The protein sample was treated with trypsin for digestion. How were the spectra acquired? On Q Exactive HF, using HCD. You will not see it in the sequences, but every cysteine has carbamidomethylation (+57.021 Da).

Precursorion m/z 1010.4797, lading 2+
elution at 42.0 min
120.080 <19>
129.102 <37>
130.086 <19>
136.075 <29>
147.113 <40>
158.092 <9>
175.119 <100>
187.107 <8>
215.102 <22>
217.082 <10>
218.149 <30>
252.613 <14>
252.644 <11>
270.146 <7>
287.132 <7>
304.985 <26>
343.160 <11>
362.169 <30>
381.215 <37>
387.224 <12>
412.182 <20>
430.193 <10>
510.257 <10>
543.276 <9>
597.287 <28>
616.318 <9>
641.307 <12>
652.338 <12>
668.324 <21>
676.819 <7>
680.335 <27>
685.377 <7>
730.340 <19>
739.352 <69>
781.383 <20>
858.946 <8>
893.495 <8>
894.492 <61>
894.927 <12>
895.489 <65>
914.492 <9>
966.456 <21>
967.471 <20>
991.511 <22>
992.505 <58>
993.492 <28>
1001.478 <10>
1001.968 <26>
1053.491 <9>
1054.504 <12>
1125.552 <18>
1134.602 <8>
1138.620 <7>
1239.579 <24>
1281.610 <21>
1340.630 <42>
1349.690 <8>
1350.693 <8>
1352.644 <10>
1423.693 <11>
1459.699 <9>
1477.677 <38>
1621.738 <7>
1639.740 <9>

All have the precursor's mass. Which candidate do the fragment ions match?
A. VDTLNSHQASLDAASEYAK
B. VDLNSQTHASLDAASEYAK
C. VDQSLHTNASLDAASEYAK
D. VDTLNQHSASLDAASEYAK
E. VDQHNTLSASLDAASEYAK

VDQSLHTNASLDAASEYAK, choice C. Matched b and y ions by option: 21 for A, 19 for B, 27 for C, 21 for D and 20 for E.

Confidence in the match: high
What each peak is:
| m/z | ion |
|---|---|
| 739.352 | y7 |
| 1340.630 | y13 |
| 147.113 | y1 |
| 1477.677 | y14 |
| 129.102 | y1-18 |
| 381.215 | y3 |
| 218.149 | y2 |
| 136.075 | imm Y |
| 597.287 | y5 |
| 680.335 | b6 |
| 1001.968 | prec-17^2 |
| 1239.579 | y12 |
| 215.102 | b2 |
| 966.456 | b9 |
| 1281.610 | b12 |
| 668.324 | y6 |
| 967.471 | y9 |
| 412.182 | b4-18 |
| 781.383 | b7 |
| 730.340 | y14-18^2 |
| 130.086 | y1-17 |
| 1125.552 | y11 |
| 641.307 | b12^2 |
| 1054.504 | y10 |
| 652.338 | a6 |
| 894.927 | y17-17^2 |
| 343.160 | b3 |
| 1423.693 | b14 |
| 1352.644 | b13 |
| 510.257 | y4 |
| 430.193 | b4 |
| 217.082 | int(SE) |
| 1001.478 | prec-18^2 |
| 543.276 | b5 |
| 1639.740 | b16 |
| 1053.491 | b10 |
| 1459.699 | y14-18 |
| 187.107 | a2 |
| 287.132 | int(TNA) |
| 1621.738 | b16-18 |
| 676.819 | b13^2 |